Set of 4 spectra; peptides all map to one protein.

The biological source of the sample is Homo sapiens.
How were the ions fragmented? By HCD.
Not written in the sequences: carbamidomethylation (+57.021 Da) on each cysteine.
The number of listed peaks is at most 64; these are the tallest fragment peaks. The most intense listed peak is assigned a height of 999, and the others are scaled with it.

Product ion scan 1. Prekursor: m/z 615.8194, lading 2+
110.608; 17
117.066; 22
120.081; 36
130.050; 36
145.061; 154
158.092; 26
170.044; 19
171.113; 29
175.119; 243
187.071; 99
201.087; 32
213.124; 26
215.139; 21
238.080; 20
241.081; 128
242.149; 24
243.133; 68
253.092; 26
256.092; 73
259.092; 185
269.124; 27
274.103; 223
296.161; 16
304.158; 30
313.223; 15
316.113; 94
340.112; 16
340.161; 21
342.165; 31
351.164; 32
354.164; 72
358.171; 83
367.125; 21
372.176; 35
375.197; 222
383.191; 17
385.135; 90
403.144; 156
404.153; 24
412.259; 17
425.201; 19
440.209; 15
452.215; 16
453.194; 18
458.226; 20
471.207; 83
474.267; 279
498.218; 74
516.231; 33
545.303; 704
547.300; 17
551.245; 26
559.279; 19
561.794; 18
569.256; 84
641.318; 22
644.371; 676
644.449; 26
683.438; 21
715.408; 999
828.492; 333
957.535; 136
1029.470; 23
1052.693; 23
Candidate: SGEELAVAVAER [99%]
Matched peaks: 715.408 = y7 | 545.303 = y5 | 644.371 = y6 | 828.492 = y8 | 474.267 = y4 | 175.119 = y1 | 274.103 = b3 | 375.197 = y3 | 259.092 = EE internal | 403.144 = b4 | 145.061 = b2 | 957.535 = y9 | 241.081 = EE-H2O internal | 187.071 = GE internal | 316.113 = GEE internal | 385.135 = b4-H2O | 569.256 = b6-H2O | 358.171 = y3-NH3 | 498.218 = b5-H2O | 256.092 = b3-H2O | 354.164 = EEL-H2O internal | 243.133 = EL internal | 372.176 = EEL internal | 516.231 = b5 | 201.087 = AE internal | 304.158 = y2 | 171.113 = AV internal | 158.092 = y1-NH3 | 242.149 = AVA internal | 117.066 = a2 | 215.139 = EL-CO internal

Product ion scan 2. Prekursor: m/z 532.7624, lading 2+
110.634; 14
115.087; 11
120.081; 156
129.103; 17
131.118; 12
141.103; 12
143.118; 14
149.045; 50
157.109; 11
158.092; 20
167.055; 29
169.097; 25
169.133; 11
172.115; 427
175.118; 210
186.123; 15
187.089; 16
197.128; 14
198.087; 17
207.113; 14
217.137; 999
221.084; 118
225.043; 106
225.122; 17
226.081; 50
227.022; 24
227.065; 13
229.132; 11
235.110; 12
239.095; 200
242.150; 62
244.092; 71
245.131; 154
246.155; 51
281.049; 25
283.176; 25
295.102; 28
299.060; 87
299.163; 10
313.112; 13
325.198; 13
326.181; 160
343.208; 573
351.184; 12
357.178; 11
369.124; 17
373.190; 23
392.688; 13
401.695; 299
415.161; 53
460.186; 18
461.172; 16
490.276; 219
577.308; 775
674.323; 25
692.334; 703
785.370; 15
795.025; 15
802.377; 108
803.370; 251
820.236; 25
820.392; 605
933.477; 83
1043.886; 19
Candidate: MLQDSFPAR [99%]
Matched peaks: 217.137 = a2 | 577.308 = y5 | 692.334 = y6 | 820.392 = y7 | 343.208 = y3 | 401.695 = y7-H2O²⁺ | 803.370 = y7-NH3 | 490.276 = y4 | 175.118 = y1 | 326.181 = y3-NH3 | 120.081 = immonium F | 245.131 = b2 | 802.377 = y7-H2O | 933.477 = y8 | 244.092 = QD internal | 242.150 = LQ internal | 246.155 = y2 | 169.097 = PA internal | 674.323 = y6-H2O | 373.190 = b3 | 158.092 = y1-NH3 | 325.198 = y3-H2O | 141.103 = PA-CO internal | 157.109 = y1-H2O | 357.178 = LQD internal | 229.132 = y2-NH3

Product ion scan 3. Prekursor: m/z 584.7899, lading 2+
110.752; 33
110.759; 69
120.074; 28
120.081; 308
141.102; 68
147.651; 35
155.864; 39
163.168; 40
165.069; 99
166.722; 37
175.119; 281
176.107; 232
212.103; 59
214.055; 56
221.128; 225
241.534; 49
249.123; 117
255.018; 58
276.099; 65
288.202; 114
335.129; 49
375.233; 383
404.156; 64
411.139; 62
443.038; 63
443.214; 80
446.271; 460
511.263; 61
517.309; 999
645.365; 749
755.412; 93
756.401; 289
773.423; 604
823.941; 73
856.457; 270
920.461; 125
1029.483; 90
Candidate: FTM(ox)QQAASLR [99%]
Matched peaks: 517.309 = y5 | 645.365 = y6 | 773.423 = y7 | 446.271 = y4 | 375.233 = y3 | 120.081 = immonium F | 756.401 = y7-NH3 | 175.119 = y1 | 856.457 = y8-CH4SO | 221.128 = a2 | 920.461 = y8 | 249.123 = b2 | 288.202 = y2 | 755.412 = y7-H2O | 276.099 = M(ox)Q internal | 404.156 = M(ox)QQ internal | 511.263 = y9²⁺

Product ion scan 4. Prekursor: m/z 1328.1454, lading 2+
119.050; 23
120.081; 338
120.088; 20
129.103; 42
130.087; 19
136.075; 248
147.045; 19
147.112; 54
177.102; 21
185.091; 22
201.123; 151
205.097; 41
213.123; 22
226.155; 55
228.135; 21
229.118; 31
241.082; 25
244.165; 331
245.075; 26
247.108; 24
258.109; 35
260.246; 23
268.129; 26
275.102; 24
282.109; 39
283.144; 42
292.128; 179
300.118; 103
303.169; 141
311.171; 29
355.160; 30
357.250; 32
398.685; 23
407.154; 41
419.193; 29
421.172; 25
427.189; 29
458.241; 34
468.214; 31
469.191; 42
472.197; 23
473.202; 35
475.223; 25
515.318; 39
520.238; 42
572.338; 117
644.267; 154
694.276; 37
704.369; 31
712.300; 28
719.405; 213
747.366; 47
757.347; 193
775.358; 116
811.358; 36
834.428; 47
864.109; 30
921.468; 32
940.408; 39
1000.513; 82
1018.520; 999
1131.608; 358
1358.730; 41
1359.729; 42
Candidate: DLSGFYQEIDENILPSDFGGTLPK [99%]
Matched peaks: 1018.520 = y10 | 1131.608 = y11 | 120.081 = immonium F | 244.165 = y2 | 136.075 = immonium Y | 719.405 = y7 | 292.128 = YQ internal | 201.123 = a2 | 572.338 = y6 | 300.118 = PSD internal | 1000.513 = y10-H2O | 226.155 = y2-H2O | 147.112 = y1 | 834.428 = y8 | 520.238 = b5 | 129.103 = y1-H2O | 1359.729 = y13 13C | 205.097 = GF internal | 407.154 = SDFG internal | 1358.730 = y13 | 515.318 = y5 | 282.109 = PSD-H2O internal | 940.408 = b8 | 811.358 = b7 | 258.109 = QE internal | 921.468 = y9 | 357.250 = y3 | 229.118 = b2 | 355.160 = b4-H2O | 245.075 = DE internal | 421.172 = YQE internal | 185.091 = PS internal | 177.102 = GF-CO internal | 228.135 = NI internal | 130.087 = y1-NH3

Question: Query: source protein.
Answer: Retinaldehyde-binding protein 1 (RLBP1, P12271).

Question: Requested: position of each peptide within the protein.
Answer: SGEELAVAVAER (76-87), FTMQQAASLR (207-216), MLQDSFPAR (226-234), DLSGFYQEIDENILPSDFGGTLPK (272-295).

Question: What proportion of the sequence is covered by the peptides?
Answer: The covered part amounts to 55 of 317 residues (17%).